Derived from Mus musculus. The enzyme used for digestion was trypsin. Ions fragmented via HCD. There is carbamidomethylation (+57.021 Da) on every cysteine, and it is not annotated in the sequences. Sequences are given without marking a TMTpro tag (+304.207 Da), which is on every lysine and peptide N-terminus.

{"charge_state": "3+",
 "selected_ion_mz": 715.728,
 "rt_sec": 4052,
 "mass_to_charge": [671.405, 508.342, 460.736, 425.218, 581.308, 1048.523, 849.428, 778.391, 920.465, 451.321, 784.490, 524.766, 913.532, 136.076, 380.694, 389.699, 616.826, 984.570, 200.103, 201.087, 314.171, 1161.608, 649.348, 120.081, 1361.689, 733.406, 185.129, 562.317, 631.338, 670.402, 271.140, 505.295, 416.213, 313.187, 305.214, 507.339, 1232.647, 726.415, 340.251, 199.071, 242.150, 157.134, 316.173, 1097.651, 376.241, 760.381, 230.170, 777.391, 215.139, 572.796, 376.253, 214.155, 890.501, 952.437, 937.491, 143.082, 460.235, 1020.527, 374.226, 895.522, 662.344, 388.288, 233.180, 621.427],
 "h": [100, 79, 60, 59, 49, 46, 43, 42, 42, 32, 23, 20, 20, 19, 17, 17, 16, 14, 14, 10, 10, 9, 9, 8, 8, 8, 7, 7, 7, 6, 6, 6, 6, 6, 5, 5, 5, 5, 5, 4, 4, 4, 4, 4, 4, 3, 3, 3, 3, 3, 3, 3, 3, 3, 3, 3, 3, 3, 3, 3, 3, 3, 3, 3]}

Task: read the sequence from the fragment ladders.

Precursor record: m/z 715.728 | charge 3+ | neutral mass 2144.162 Da.

y-ion series, C-terminus onward, starting at 19.018 (water plus a proton):
y1 451.321: +432.303 = K(+304.21)
y2 508.342: +57.021 = G
y3 671.405: +163.063 = Y
y4 784.490: +113.085 = L/I
y5 913.532: +129.042 = E
y6 984.570: +71.038 = A
y7 1097.651: +113.081 = L/I
From the last y ion up to MH+: 1047.52 = a gap of unknown composition

The b-ion series, read from the N-terminus, with a start of 1.007 (one proton):
b1 376.253: +375.246 = A with the terminal +304.21
b2 505.295: +129.042 = E
b3 562.317: +57.022 = G
b4 649.348: +87.031 = S
b5 778.391: +129.043 = E
b6 849.428: +71.037 = A
b7 920.465: +71.037 = A
b8 1048.523: +128.058 = Q
b9 1161.608: +113.085 = L/I
b10 1232.647: +71.039 = A
b11 1361.689: +129.042 = E

Result: AEGSEAAQLAEIYGK, 2144.161 Da (calculated). These steps cannot tell L from I.

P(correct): 0.99
Fragment matches: 136.076 Y immonium | 143.082 internal-AA | 157.134 internal-LA-CO | 185.129 internal-LA | 200.103 internal-AQ | 201.087 internal-EA | 214.155 internal-QL-CO | 242.150 internal-QL | 271.140 internal-AAQ | 305.214 tag ion | 313.187 internal-AQL | 314.171 internal-LAE | 376.253 b1 | 451.321 y1 | 505.295 b2 | 508.342 y2 | 562.317 b3 | 631.338 b4-H2O | 649.348 b4 | 671.405 y3 | 760.381 b5-H2O | 778.391 b5 | 784.490 y4 | 849.428 b6 | 895.522 y5-H2O | 913.532 y5 | 920.465 b7 | 984.570 y6 | 1020.527 a8 | 1048.523 b8 | 1097.651 y7 | 1161.608 b9 | 1232.647 b10 | 1361.689 b11